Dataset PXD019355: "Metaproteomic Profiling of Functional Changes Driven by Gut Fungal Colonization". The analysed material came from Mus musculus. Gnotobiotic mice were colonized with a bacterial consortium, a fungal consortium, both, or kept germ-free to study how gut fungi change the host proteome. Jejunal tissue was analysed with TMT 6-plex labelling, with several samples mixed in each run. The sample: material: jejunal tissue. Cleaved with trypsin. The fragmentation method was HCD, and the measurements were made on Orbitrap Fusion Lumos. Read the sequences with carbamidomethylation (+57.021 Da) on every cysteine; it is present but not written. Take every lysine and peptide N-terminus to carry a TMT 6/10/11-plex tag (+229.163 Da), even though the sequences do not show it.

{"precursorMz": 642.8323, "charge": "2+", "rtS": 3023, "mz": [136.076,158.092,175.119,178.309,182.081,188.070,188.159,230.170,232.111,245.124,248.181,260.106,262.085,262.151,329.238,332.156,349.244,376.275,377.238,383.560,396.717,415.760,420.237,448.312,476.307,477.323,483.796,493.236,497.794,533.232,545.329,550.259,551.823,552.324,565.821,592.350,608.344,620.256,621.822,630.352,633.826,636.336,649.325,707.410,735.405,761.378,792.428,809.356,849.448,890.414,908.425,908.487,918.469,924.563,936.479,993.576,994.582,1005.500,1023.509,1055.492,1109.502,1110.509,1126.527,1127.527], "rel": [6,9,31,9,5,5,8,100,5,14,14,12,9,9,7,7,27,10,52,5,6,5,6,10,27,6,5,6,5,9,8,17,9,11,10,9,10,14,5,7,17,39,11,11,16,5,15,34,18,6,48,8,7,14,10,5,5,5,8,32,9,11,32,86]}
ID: FVCVGGSSSR
Assignment confidence: secure, 99%
Modified residues: only the fixed ones | Formula: C51[13C]4H90N15[15N]O17S | Calculated mass: 1283.6495 Da | Explained intensity: 61% | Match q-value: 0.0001 | Taxon: Mus musculus
Assignments: 230.170 -> whole tag, 377.238 -> b1, 908.425 -> y9, 636.336 -> b3, 809.356 -> y8, 175.119 -> y1, 476.307 -> b2, 349.244 -> a1, 849.448 -> b6, 550.259 -> y6, 633.826 -> p-18(2+), 735.405 -> b4, 792.428 -> b5, 245.124 -> y2-17, 260.106 -> int VC, 649.325 -> y7, 707.410 -> a4, 936.479 -> b7, 608.344 -> a3, 448.312 -> a2, 533.232 -> y6-17, 158.092 -> y1-17, 262.151 -> y2, 908.487 -> a7, 1023.509 -> b8, 918.469 -> b7-18, 332.156 -> y3-17, 890.414 -> y9-18, 493.236 -> y5, 232.111 -> int VC-28, 1005.500 -> b8-18